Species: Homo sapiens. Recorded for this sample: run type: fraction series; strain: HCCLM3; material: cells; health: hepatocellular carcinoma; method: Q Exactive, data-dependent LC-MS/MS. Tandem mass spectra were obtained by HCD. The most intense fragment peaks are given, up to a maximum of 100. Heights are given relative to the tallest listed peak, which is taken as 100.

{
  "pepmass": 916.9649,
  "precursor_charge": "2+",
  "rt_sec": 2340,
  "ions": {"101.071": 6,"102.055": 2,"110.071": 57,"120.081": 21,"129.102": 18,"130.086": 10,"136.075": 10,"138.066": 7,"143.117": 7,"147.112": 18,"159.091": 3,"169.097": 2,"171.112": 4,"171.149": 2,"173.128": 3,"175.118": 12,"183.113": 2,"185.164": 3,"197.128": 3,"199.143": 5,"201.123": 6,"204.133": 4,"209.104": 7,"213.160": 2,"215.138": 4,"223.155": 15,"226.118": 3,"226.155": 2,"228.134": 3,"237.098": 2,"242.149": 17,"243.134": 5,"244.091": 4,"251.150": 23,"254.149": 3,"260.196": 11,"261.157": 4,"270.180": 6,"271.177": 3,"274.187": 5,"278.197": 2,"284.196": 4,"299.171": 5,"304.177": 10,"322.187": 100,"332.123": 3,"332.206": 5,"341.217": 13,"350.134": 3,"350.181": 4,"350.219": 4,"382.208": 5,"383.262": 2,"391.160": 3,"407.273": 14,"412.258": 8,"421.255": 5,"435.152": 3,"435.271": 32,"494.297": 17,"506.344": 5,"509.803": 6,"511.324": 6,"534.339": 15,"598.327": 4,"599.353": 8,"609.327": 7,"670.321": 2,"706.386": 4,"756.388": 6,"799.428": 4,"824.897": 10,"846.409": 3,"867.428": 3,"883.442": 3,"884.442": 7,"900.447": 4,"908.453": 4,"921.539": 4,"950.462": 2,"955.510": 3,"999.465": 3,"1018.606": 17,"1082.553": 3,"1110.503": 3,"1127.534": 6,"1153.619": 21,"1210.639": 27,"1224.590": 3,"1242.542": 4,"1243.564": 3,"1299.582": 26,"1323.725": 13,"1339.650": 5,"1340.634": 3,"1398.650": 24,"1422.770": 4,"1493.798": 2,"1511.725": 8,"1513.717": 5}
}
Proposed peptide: LAHLVGDQDQFDSFLK
Certainty: 0.99
Runners-up: none
Modifications: none
Calculated mass: 1831.9105 Da
Mass error: +2.6 ppm
Explained intensity: 63%
Cleavages seen: 13 of 15
Marked peaks:
* 322.19 = b3+
* 110.07 = imm(H)
* 435.27 = b4+
* 1299.58 = y11+
* 1398.65 = y12+
* 251.15 = internal HL
* 120.08 = imm(F)
* 147.11 = y1+
* 129.10 = y1-H2O+
* 494.30 = y4+
* 223.16 = internal HL-CO
* 534.34 = b5+
* 407.27 = a4+
* 260.20 = y2+
* 824.90 = y14++
* 130.09 = y1-NH3+
* 304.18 = b3-H2O+
* 1511.73 = y13+
* 884.44 = y7+
* 209.10 = internal AH
* 609.33 = y5+
* 101.07 = imm(Q)
* 1127.53 = y9+
* 756.39 = y6+
* 270.18 = internal LVG
* 421.26 = internal AHLV
* 506.34 = a5+
* 350.22 = internal HLV
* 1242.54 = y10+
* 244.09 = internal DQ
* 908.45 = parent-NH3++
* 261.16 = internal FL
* 706.39 = b7+
* 350.13 = internal FDS
* 185.16 = internal LV-CO
* 1110.50 = y9-NH3+
* 999.47 = y8+
* 332.12 = internal FDS-H2O
* 1224.59 = b11+
* 867.43 = y7-NH3+
* 391.16 = internal DQF
* 213.16 = internal LV
* 670.32 = b12++
Probably mixed in: LQVAVLGPTGVAEPVEVR (2+), giving y1+ 175.12, b2+ 242.15, y2+ 274.19, b3+ 341.22, b4+ 412.26, b5+ 511.32, y5+ 599.35, y7+ 799.43, y11+ 1153.62, y12+ 1210.64, y13+ 1323.73